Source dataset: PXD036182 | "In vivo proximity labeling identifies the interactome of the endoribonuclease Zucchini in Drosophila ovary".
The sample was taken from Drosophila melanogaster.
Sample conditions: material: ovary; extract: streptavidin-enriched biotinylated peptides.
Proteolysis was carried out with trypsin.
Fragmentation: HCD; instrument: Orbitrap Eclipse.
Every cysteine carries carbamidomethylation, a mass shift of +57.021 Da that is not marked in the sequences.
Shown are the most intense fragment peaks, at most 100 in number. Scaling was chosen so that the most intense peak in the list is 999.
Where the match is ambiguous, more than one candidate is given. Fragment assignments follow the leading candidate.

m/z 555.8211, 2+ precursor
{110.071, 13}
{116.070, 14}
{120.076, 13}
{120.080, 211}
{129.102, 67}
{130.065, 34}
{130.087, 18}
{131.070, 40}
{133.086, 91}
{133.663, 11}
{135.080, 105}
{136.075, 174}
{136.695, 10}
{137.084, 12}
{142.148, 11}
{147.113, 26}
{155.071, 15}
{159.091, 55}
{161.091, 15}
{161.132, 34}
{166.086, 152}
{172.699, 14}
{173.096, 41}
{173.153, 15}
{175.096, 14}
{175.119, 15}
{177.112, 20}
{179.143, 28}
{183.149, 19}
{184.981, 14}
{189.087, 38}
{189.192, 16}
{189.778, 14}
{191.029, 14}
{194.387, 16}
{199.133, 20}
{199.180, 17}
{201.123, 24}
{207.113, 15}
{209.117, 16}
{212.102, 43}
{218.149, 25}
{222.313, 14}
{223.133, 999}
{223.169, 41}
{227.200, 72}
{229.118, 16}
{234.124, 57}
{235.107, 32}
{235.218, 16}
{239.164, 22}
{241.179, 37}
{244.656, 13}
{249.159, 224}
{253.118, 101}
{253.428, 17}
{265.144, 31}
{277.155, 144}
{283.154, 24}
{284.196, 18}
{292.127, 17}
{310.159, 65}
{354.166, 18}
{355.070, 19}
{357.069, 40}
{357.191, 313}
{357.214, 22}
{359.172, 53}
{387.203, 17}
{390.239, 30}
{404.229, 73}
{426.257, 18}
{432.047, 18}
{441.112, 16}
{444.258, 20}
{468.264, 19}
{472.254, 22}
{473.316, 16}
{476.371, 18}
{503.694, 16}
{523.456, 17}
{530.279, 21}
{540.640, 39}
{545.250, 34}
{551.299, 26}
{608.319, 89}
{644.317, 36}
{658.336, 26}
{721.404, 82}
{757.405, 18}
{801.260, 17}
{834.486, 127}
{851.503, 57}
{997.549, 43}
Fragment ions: y(1) (147.113), y(2) (218.149), y(3) (404.229), y(4) (551.299), y(5) (608.319), y(6) (721.404), y(7) (834.486), y(8) (997.549), b(2) (277.155), b(3) (390.239), y(1)-H2O (129.102), y(1)-NH3 (130.087), y(2)-NH3 (201.123), y(3)-NH3 (387.203), a(2) (249.159), int. LLG (284.196), Imm-F (120.080), Imm-Y (136.075), Imm-W (159.091)
Suggested sequence: IYLLGFWAK
How sure: 99%
Runners-up: none found
Modified residues: none
Chemical formula: C58H83N11O11
Calculated mass: 1109.6274 Da
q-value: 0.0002
Taxon: Drosophila melanogaster
Precursor neutral mass: 1109.628 Da
Order not shown by the fragments: none